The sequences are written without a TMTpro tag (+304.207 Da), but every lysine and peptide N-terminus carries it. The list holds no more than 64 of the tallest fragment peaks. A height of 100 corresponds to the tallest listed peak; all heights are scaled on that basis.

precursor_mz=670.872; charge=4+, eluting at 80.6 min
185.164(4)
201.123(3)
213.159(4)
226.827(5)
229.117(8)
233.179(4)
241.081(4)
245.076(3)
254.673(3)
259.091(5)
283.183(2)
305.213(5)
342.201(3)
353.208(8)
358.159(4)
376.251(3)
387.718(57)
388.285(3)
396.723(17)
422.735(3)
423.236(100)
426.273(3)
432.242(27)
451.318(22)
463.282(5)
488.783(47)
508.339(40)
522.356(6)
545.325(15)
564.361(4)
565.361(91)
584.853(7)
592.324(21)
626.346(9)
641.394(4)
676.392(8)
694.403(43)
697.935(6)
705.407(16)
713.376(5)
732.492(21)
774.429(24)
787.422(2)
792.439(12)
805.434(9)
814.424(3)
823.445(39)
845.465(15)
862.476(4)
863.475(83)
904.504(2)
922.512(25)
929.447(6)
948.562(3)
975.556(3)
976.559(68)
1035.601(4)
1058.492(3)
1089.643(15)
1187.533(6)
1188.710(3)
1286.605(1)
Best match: TGYSTDEEVLLGLEHPIAK
Estimated confidence: very likely, 90%
Lower-ranked matches: -
PTMs: only the fixed ones | Monoisotopic mass: 2679.4616 Da | Intensity explained: 11% | Protein's organism: Bdellovibrio bacteriovorus | Order not fixed by the main ion series: T1-G2, G12-H15, P16-I17
Ions assigned: y1 = 451.318; y4 = 732.492; b3 = 626.346; y8++ = 584.853; b8 = 1187.533; b6 = 929.447; y2 = 522.356; y10++ = 697.935; b2 = 463.282; b4 = 713.376; whole tag = 305.213; y9++ = 641.394; b5 = 814.424; b7 = 1058.492; b9 = 1286.605
Probably co-isolated: ASEISALIVEEGGK (3+, m/z 671.06): y2 = 508.339; y3 = 565.361; b3 = 592.324; y4 = 694.403; b4 = 705.407; b5 = 792.439; y5 = 823.445; b6 = 863.475; y6 = 922.512; b7 = 976.559; y7 = 1035.601; b8 = 1089.643; b9 = 1188.710

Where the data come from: The sample originates from Bdellovibrio bacteriovorus HD100. Sample details: strain: HD100 and K-12 MG1655; material: cell pellet; genotype: wild type; medium: Ca/HEPES buffer. Protease for the digest: trypsin. Mass spectrometer: Orbitrap Fusion Lumos.